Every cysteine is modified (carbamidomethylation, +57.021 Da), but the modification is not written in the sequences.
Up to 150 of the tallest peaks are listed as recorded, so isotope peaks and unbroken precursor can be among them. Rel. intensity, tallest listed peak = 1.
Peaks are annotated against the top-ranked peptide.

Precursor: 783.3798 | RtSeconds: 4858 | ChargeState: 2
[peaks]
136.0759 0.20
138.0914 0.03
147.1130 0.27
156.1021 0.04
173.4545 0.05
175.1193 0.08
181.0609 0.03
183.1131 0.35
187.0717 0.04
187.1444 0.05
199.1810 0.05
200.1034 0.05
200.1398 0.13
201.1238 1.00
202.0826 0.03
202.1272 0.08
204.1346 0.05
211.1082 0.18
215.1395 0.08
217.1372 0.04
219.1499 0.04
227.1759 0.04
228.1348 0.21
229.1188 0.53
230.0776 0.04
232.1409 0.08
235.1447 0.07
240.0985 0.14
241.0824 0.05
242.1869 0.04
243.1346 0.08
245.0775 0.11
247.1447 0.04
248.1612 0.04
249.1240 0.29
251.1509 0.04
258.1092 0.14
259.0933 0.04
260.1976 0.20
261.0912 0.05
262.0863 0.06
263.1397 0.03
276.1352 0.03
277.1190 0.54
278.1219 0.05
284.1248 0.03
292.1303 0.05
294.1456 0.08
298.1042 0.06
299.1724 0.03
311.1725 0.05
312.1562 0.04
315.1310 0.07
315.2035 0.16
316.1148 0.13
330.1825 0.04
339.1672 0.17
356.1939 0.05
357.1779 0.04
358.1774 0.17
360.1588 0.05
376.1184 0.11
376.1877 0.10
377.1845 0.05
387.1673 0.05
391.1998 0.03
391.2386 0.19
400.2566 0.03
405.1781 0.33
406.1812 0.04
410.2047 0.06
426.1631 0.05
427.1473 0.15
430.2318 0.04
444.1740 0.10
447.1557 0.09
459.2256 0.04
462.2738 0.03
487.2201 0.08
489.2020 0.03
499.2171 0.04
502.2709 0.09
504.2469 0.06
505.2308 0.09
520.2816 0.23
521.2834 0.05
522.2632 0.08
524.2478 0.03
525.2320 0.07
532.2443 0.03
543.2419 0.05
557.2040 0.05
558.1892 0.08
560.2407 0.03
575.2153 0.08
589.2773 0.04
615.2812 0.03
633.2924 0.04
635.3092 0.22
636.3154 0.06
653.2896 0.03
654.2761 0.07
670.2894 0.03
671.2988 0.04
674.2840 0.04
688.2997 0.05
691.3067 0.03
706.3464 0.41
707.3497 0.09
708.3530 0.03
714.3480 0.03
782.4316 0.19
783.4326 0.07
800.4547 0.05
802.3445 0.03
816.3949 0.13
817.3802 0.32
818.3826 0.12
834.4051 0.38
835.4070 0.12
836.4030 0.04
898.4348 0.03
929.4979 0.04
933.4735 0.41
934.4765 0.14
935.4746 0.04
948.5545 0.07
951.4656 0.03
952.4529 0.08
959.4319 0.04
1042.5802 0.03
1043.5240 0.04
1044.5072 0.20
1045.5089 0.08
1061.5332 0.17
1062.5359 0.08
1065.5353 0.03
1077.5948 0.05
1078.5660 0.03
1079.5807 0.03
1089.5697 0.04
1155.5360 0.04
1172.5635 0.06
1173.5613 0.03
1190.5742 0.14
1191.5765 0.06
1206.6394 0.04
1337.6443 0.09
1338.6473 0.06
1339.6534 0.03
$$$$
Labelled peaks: 147.11 y1, 187.07 int. AD, 200.10 int. QA, 200.14 int. QV-CO, 201.12 a2, 202.13 a2 isotope, 211.11 b2-H2O, 219.15 int. VF-CO, 228.13 int. QV, 229.12 b2, 240.10 int. EQ-H2O, 242.19 y2-H2O, 245.08 int. DE, 247.14 int. VF, 249.12 int. FE-CO, 258.11 int. EQ, 260.20 y2, 261.09 int. EM, 277.12 int. FE, 278.12 int. FE isotope, 298.10 int. ADE-H2O, 299.17 int. VQA, 315.13 int. QAD, 316.11 int. ADE, 339.17 int. EQV-H2O, 356.19 int. QVQ, 357.18 int. EQV, 358.18 b3-H2O, 376.12 int. DEM, 376.19 b3, 387.17 int. FEQ-H2O, 391.24 y3, 405.18 int. FEQ, 406.18 int. FEQ isotope, 444.17 int. QADE, 447.16 int. ADEM, 487.22 b4-H2O, 489.20 int. DEML, 502.27 y4-H2O, 504.25 int. VFEQ, 505.23 b4, 520.28 y4, 521.28 y4 isotope, 522.26 y9-H2O 2+, 615.28 b5-H2O, 633.29 b5, 635.31 y5, 636.32 y5 isotope, 706.35 y6, 707.35 y6 isotope, 708.35 y6 2nd isotope, 714.35 b6-H2O, 816.39 y7-H2O, 817.38 y7-NH3, 818.38 y7-NH3 isotope, 834.41 y7, 835.41 y7 isotope, 836.40 y7 2nd isotope, 933.47 y8, 934.48 y8 isotope, 935.47 y8 2nd isotope, 1043.52 y9-H2O, 1044.51 y9-NH3, 1045.51 y9-NH3 isotope, 1061.53 y9, 1062.54 y9 isotope, 1172.56 y10-H2O, 1173.56 y10-H2O isotope, 1190.57 y10, 1191.58 y10 isotope, 1337.64 y11, 1338.65 y11 isotope, 1339.65 y11 2nd isotope
Peptide call: EVFEQVQADEMLK - 99%
Monoisotopic mass: 1564.7443 Da
Explained intensity: 70%
Bonds covered: 11 of 12
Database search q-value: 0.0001
Source protein: Uncharacterized protein (HMPREF0397_0243, D5RAK8)
Position in protein: 40-52
Observed mass: 1564.745 Da
Residues whose order the peaks leave open: E1-V2

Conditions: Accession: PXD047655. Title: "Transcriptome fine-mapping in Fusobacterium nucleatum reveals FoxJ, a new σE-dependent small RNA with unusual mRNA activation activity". organism=Fusobacterium nucleatum subsp. nucleatum ATCC 23726. Experimental condition: strain: ATCC 23726; material: cells; genome: NZ_CP028109.1. For digestion, trypsin was used. Setup: Orbitrap Fusion, HCD.